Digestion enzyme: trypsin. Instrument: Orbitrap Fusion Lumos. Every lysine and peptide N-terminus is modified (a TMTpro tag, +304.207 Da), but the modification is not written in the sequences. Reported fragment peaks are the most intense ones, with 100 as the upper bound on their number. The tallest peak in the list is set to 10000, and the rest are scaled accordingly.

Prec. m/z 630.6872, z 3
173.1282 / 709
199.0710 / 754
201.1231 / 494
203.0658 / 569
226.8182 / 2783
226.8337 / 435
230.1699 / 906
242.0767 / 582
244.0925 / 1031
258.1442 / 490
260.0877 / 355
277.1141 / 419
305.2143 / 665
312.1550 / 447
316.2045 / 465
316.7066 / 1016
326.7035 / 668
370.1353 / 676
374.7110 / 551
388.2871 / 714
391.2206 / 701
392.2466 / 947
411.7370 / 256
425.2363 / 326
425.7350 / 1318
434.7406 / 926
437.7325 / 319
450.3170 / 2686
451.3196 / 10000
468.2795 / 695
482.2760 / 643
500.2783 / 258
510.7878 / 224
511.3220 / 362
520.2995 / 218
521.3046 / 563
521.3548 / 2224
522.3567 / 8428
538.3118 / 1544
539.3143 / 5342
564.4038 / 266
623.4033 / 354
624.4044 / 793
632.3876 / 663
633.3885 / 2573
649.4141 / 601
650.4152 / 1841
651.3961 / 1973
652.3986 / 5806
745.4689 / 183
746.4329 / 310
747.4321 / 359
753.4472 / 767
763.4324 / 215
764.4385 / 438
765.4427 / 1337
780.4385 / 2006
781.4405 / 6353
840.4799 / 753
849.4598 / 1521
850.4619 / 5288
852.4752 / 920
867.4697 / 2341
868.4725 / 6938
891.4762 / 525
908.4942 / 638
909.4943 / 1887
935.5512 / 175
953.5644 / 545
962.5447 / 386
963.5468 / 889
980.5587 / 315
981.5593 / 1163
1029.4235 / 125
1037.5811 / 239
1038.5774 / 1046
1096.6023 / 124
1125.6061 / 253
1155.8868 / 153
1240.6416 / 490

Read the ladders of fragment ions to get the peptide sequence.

Given a precursor m/z of 630.6872 and a charge of 3+, the neutral mass equals 1889.040 Da.

y series from the C-terminal end, starting value H2O + H+ (19.018):
y1 451.3196: +432.3018 = K(+304.21)
y2 522.3567: +71.0371 = A
y3 650.4152: +128.0585 = Q
y4 765.4427: +115.0275 = D
y5 852.4752: +87.0325 = S
y6 909.4943: +57.0191 = G
Whole peptide (MH+) minus the last y ion: 980.55 = an unresolved gap

With a proton (1.007) as the starting point, the b ladder from the N-terminus reads:
b1 392.2466: +391.2393 = S with the terminal +304.21
b2 539.3143: +147.0677 = F
b3 652.3986: +113.0843 = L/I
b4 781.4405: +129.0419 = E
b5 868.4725: +87.0320 = S
b6 981.5593: +113.0868 = L/I
b7 1038.5774: +57.0181 = G
b8 1125.6061: +87.0287 = S
b9 1240.6416: +115.0355 = D
From the last b ion to the whole peptide (MH+ - H2O): 631.39 = an unresolved gap

Match: SFLESLGSDQAK, calculated mass 1889.039 Da. The steps do not tell L from I, so the letters chosen there are not shown by the ladders.

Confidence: near certain, 99%
Annotated peaks:
* 451.3196 = y1
* 522.3567 = y2
* 868.4725 = b5
* 781.4405 = b4
* 652.3986 = b3
* 539.3143 = b2
* 850.4619 = b5-H2O
* 633.3885 = y3-NH3
* 909.4943 = y6
* 650.4152 = y3
* 765.4427 = y4
* 981.5593 = b6
* 1038.5774 = b7
* 244.0925 = internal-DQ
* 392.2466 = b1
* 852.4752 = y5
* 963.5468 = b6-H2O
* 624.4044 = a3
* 753.4472 = a4
* 840.4799 = a5
* 173.1282 = internal-SL-CO
* 305.2143 = whole tag
* 242.0767 = internal-GSD-H2O
* 203.0658 = internal-SD
* 521.3046 = b2-H2O
* 374.7110 = y4-NH3^2+
* 953.5644 = a6
* 201.1231 = internal-SL
* 1240.6416 = b9
* 258.1442 = internal-SLG
* 511.3220 = a2
* 747.4321 = y4-H2O
* 260.0877 = internal-GSD
* 1125.6061 = b8
* 763.4324 = b4-H2O